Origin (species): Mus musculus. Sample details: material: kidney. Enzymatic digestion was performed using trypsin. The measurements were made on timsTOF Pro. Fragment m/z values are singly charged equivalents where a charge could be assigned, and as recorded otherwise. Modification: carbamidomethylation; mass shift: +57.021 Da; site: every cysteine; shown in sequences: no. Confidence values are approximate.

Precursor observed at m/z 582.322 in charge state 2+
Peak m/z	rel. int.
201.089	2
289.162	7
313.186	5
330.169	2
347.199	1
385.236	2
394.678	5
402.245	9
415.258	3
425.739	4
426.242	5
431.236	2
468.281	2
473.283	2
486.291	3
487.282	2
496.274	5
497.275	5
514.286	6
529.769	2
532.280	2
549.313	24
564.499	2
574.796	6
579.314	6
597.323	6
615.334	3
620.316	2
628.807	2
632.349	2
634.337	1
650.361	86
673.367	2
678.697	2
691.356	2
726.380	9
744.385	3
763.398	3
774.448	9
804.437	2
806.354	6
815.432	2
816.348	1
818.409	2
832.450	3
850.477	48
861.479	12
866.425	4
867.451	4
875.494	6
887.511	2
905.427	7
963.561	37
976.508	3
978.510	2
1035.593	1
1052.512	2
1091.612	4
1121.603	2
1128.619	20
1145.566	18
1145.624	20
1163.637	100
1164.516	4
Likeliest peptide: EALK[Lactyl]TFLNR
Confidence in the match: 90%
Lower-ranked matches: none
Mods: lactylation on K4 | Formula: C52H86N14O16 | Share of listed intensity explained: 64% | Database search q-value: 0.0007 | Protein match: Dehydrogenase/reductase SDR family member 6 (Bdh2, Q8JZV9) | Residues: 197-205 | Species: Mus musculus | Observed mass: 1162.629 Da
Peak assignments: 289.162 y(2), 402.245 y(3), 549.313 y(4), 650.361 y(5), 850.477 y(6), 425.739 y(6)++, 963.561 y(7), 201.089 b(2), 514.286 b(4), 615.334 b(5), 875.494 b(7), 632.349 y(5)-H2O, 473.283 y(7)-H2O++, 496.274 b(4)-H2O, 597.323 b(5)-H2O, 744.385 b(6)-H2O, 486.291 a(4), 1163.637 precursor, 415.258 internal LK[Lactyl]T